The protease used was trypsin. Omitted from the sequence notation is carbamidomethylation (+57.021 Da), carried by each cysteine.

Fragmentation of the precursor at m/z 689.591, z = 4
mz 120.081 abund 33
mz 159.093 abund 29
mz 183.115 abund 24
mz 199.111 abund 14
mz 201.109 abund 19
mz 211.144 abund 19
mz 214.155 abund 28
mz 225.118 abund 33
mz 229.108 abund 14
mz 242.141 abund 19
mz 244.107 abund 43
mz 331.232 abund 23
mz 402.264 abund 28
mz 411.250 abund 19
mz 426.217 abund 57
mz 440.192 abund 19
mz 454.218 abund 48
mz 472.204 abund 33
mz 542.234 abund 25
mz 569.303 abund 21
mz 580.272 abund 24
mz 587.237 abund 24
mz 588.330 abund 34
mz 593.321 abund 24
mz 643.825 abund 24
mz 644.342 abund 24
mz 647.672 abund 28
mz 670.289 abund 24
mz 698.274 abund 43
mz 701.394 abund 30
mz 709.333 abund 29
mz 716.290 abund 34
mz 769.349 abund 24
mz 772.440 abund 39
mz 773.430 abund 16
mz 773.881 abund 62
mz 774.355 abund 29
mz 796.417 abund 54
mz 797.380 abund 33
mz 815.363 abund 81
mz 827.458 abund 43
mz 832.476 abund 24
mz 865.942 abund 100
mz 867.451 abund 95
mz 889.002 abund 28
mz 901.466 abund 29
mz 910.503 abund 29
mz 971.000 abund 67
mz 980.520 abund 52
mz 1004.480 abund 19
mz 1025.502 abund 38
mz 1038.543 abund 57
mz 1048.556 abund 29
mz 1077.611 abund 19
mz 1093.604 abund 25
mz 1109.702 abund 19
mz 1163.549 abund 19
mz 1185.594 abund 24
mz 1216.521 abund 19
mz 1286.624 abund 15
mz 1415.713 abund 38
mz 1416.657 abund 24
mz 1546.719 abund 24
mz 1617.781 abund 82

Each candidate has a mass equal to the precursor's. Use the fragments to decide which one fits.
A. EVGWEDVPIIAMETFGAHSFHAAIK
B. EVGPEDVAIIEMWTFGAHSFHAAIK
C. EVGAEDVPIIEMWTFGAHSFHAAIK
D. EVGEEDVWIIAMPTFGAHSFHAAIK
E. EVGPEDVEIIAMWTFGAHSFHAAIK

Answer: A
Matched b and y ions by option: 18 for A, 9 for B, 9 for C, 8 for D and 8 for E.

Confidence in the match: high
Peak annotations:
120.081,imm F
159.093,imm W
211.144,internal PI
244.107,internal GW
331.232,y3
402.264,y4
593.321,y11^2
643.825,y12^2
647.672,y18^3
698.274,b6-H2O
716.290,b6
773.430,y7
773.881,y14^2
815.363,b7
865.942,y16^2
910.503,y8
971.000,y18^2
1025.502,b9
1038.543,y10
1185.594,y11
1415.713,y13
1546.719,y14
1617.781,y15